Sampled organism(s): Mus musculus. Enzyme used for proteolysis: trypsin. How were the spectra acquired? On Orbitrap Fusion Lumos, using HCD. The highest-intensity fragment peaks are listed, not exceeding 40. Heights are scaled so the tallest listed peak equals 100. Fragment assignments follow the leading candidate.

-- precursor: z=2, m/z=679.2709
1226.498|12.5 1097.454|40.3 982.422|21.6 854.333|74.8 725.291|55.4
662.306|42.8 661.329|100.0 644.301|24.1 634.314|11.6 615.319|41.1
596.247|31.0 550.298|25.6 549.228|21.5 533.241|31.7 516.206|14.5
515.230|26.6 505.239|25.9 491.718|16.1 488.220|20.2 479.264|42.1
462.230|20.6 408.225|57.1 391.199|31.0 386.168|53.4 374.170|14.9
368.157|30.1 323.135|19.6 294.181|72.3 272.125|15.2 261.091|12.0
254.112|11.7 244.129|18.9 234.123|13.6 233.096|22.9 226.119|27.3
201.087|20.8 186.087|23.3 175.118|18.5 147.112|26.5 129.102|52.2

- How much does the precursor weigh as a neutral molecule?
  Applying (m/z − 1.00728) × 2 yields 1356.527 Da.

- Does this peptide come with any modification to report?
  Yes, this peptide has carbamidomethylation on C7.

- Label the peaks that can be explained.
  175.118 y1
596.247 y5
725.291 y6
854.333 y7
982.422 y8
491.718 y8^2
1097.454 y9
549.228 y9^2
1226.498 y10
261.091 b2
233.096 a2

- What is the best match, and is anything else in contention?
    MEDKEEC(+57.02)SSSR [very strong, 99%]